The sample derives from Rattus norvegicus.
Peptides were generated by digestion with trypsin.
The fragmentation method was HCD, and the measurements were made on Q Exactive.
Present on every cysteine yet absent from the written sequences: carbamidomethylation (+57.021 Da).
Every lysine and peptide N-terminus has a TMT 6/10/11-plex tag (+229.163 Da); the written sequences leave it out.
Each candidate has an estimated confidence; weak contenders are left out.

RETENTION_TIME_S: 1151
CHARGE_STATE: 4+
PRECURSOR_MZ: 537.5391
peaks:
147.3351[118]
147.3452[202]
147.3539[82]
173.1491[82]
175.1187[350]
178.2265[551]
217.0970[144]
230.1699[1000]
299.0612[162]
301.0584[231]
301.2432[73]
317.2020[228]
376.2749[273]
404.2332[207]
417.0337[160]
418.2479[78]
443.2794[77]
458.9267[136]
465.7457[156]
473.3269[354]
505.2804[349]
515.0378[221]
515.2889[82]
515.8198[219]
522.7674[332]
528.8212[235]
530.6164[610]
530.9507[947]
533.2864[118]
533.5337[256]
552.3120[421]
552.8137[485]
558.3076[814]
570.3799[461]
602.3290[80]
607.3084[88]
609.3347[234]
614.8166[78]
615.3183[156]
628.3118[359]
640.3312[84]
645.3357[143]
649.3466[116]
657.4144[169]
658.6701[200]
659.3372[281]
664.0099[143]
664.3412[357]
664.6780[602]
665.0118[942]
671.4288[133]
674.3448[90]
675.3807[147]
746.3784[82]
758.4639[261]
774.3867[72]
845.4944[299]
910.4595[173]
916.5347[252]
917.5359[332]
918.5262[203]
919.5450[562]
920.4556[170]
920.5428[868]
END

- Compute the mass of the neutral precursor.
  Computed: 2146.127 Da. Method: (m/z − 1.00728) × 4.

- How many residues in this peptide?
  A total of 14 residues.

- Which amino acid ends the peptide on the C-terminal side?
  Arginine, symbol R.

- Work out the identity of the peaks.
  175.12 -> y1; 552.31 -> y7^2; 609.33 -> y8^2; 530.62 -> y11^3; 443.28 -> b2; 558.31 -> b3; 645.34 -> b4; 774.39 -> b5; 465.75 -> b6^2; 522.77 -> b7^2; 628.31 -> b9^2; 675.38 -> y3-NH3; 301.24 -> a1; 533.29 -> precursor-NH3^4; 230.17 -> whole tag; 530.95 -> y11^3 13C; 533.53 -> precursor-NH3^4 13C; 552.81 -> y7^2 13C

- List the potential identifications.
  VNDSERNPNLSCKR, probability 99%

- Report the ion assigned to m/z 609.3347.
  The peak at m/z 609.3347 is assigned to y8^2, which represents the last 8 residues (NPNLSCKR), charge 2+.

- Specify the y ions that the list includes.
  y1, y7, y8 and y11.

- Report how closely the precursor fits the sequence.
  Calc. m/z 537.5402, error -2.1 ppm.